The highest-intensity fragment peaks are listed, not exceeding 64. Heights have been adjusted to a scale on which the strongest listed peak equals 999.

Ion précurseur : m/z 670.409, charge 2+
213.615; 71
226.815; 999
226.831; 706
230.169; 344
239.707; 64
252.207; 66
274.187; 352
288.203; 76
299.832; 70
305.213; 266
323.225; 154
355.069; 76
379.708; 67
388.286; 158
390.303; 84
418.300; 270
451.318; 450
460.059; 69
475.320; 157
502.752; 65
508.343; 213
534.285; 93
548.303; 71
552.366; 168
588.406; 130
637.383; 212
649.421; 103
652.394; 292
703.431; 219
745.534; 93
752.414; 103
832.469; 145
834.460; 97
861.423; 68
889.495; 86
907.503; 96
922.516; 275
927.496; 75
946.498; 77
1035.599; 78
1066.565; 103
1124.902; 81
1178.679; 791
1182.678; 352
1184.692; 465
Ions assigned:
* 451.318 = y1
* 508.343 = y2
* 637.383 = y3
* 752.414 = y4
* 922.516 = y6
* 418.300 = b1
* 475.320 = b2
* 588.406 = b3
* 703.431 = b4
* 832.469 = b5
* 889.495 = b6
* 390.303 = a1
* 305.213 = tag ion
Peptide matches:
1. (+304.21)-LGLDEGK(+304.21) (99%)
Mods: a TMTpro tag on the N-terminus and a TMTpro tag on K7 | Elemental formula: C47[13C]14H104N10[15N]4O18 | Matched intensity: 29% | Cleavages seen: 6 of 6 | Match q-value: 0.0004 | Measured neutral mass: 1338.803 Da

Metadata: The digesting enzyme was trypsin. For these measurements the instrument was Orbitrap Fusion Lumos.